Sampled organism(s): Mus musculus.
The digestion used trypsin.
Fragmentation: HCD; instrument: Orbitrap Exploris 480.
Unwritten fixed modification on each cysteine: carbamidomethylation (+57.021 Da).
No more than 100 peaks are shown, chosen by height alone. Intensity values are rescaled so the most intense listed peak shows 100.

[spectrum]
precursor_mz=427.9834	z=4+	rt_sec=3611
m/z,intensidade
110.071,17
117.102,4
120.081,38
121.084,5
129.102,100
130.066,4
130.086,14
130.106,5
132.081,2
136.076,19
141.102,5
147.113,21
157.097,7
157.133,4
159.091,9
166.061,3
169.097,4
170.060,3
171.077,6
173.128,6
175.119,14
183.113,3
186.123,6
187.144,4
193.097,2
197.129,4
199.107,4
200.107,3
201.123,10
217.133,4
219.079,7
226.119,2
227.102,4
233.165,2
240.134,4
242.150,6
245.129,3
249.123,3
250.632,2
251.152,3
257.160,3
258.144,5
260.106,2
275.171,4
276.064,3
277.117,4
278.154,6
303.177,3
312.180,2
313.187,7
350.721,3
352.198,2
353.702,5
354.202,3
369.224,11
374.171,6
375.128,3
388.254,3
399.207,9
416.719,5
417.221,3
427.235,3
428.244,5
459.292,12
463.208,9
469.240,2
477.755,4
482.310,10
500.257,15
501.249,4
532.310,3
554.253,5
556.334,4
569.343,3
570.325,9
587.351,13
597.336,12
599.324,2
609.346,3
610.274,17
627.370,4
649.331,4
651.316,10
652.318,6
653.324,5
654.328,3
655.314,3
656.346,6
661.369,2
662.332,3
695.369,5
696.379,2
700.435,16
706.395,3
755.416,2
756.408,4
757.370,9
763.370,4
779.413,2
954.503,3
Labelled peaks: 110.071 H immonium, 120.081 F immonium, 121.084 F immonium iso1, 175.119 y1, 183.113 b2-NH3, 200.107 y3 2+, 217.133 b4-NH3 2+, 250.632 y4 2+, 312.180 y2, 399.207 y3, 469.240 b8-NH3 2+, 477.755 b8 2+, 500.257 y4, 599.324 y5, 656.346 y6, 661.369 b6-NH3, 755.416 y7, 954.503 b8
Sequence: KAIHEVFEVGVTSHR, 0.99
PTMs: none
Matched intensity: 20%
Bond coverage: 7 of 14
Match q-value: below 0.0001
Source protein: Ras-related GTP-binding protein C (Rragc, Q99K70)
Location: 360-374
Precursor neutral mass: 1707.904 Da
Residues the ladder does not order: K1-E8